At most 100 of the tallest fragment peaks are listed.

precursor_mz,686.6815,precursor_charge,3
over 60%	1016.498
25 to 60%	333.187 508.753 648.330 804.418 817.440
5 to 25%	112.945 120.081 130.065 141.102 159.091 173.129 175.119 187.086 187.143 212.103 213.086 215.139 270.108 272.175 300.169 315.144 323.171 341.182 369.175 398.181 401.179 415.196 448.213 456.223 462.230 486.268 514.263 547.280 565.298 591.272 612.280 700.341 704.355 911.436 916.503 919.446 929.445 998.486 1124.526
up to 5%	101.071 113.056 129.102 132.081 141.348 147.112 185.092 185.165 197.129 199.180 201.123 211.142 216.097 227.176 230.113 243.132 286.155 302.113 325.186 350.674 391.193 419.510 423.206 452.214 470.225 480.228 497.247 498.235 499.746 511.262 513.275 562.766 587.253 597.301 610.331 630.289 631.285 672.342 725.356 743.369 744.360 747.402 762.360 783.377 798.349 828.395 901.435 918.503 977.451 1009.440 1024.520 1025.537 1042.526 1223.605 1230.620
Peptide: LWDVWQTLPDGVTVDGTR
Assignment confidence: 0.99
Modified residues: none
Molecular formula: C93H140N24O29
Calculated monoisotopic mass: 2057.0218 Da
Precursor error: +0.4 ppm
Explained intensity: 66%
Bonds covered: 15 of 17
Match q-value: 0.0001
Observed mass: 2057.023 Da
Marked peaks: 101.071 -> Q immonium; 159.091 -> W immonium; 173.129 -> int(VT-CO); 175.119 -> y(1)+; 185.092 -> int(PD-CO); 187.143 -> int(TL-CO); 197.129 -> int(TL-H2O); 201.123 -> int(VT); 211.142 -> int(LP); 212.103 -> int(QT-H2O); 213.086 -> int(PD); 215.139 -> int(TL); 216.097 -> y(4)-NH3++; 230.113 -> int(QT); 270.108 -> int(PDG); 272.175 -> a(2)+; 286.155 -> int(VW); 300.169 -> b(2)+; 302.113 -> int(WD); 315.144 -> int(WQ); 333.187 -> y(3)+; 369.175 -> int(PDGV); 401.179 -> int(WDV); 415.196 -> b(3)+; 448.213 -> y(4)+; 470.225 -> int(PDGVT); 486.268 -> a(4)+; 499.746 -> y(10)-H2O++; 508.753 -> y(10)++; 514.263 -> b(4)+; 547.280 -> y(5)+; 565.298 -> y(11)++; 648.330 -> y(6)+; 700.341 -> b(5)+; 747.402 -> y(7)+; 804.418 -> y(8)+; 828.395 -> b(6)+; 901.435 -> y(9)-H2O+; 911.436 -> b(7)-H2O+; 919.446 -> y(9)+; 929.445 -> b(7)+; 998.486 -> y(10)-H2O+; 1016.498 -> y(10)+; 1024.520 -> b(8)-H2O+; 1042.526 -> b(8)+; 1230.620 -> y(12)+

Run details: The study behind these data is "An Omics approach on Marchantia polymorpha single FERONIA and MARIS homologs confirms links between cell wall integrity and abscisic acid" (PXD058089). Sample: Marchantia polymorpha. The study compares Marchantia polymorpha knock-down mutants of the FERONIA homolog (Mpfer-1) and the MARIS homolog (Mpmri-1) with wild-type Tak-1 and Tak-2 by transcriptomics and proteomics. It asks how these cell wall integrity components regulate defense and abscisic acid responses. Sample conditions: run type: fraction series; material: thallus with rhizoids; pooled conditions: Tak-1, Tak-2, Mpfer-1, Mpmri-1; extract: strong cation exchange fractionation; fraction: SCX fraction 7. The protein sample was treated with trypsin for digestion. The mass spectrometer used was Q Exactive Plus, with HCD as the fragmentation method.